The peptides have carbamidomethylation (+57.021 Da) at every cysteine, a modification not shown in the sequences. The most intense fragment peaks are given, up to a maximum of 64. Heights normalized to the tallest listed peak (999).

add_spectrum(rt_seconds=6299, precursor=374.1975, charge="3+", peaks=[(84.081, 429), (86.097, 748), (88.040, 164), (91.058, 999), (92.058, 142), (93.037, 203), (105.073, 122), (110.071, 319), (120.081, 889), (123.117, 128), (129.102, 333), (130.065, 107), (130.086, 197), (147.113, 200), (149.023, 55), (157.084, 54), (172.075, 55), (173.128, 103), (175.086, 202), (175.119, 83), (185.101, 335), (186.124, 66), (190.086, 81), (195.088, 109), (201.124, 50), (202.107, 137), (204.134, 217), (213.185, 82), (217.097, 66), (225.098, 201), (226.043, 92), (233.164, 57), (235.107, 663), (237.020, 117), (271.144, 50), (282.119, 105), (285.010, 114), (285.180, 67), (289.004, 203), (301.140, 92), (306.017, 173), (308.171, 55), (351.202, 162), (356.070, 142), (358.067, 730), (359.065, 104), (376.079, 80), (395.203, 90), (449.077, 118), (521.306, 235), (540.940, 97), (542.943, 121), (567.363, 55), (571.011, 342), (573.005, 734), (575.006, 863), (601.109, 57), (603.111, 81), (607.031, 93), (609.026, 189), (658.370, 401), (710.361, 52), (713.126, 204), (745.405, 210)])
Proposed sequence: DFLSHGLFGK
Probability: 99%
PTMs: none | Chemical formula: C53H77N13O14 | Calculated mass: 1119.5713 Da | Mass error: -0.6 ppm | Bonds covered: 6 of 9 | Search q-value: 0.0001 | Source protein: Signal peptide peptidase (A0A5K4FCU6) | Measured neutral mass: 1119.571 Da
Matched peaks: 84.08: K-NH3 immonium, 86.10: L/I immonium, 88.04: a1, 110.07: H immonium, 120.08: F immonium, 129.10: y1-H2O, 130.09: y1-NH3, 147.11: y1, 186.12: y2-H2O, 204.13: y2, 235.11: a2, 282.12: int. SHG, 308.17: int. HGL, 351.20: y3, 395.20: int. LSHG, 521.31: y5, 658.37: y6, 745.41: y7

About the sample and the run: The sample was sourced from Schistosoma mansoni. Conditions of this sample: material: male head; time: adult, 45 days after mouse infection; sex: male. Digestion: trypsin.